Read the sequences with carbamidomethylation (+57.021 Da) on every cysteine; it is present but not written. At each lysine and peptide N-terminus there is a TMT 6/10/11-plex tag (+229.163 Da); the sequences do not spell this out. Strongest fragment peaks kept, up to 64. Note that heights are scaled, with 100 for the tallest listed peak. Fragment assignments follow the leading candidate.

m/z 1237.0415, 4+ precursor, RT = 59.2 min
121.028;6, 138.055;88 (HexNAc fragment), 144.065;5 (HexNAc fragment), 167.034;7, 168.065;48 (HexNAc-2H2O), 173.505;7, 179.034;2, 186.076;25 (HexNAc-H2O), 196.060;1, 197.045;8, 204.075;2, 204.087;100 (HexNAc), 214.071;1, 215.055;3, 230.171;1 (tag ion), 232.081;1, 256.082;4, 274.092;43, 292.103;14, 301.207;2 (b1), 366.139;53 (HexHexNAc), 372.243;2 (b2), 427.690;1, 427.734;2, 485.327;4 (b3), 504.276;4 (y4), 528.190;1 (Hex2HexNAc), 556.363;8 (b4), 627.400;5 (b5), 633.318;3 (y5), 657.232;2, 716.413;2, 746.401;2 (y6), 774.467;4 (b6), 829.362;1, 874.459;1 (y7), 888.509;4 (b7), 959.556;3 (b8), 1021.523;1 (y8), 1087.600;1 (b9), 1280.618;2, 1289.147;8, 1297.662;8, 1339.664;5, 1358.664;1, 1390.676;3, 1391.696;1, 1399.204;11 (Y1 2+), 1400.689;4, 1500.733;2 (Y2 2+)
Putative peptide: AALAAFNAQNNGSNFQLEEISR with an N-glycan of about 2351 Da, composition not settled
Conf.: high, 90%

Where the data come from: Source species: Homo sapiens. The sample: material: pituitary tumour tissue; clinical group: non-functioning pituitary tumour; extract: TiO2 phosphopeptide enrichment; tmt channels: non-invasive/non-recurrent (126), invasive (127, 129), recurrent (130); fraction: bRPLC fraction 9. enzyme=trypsin. Precursors were fragmented using HCD; instrument: LTQ Orbitrap.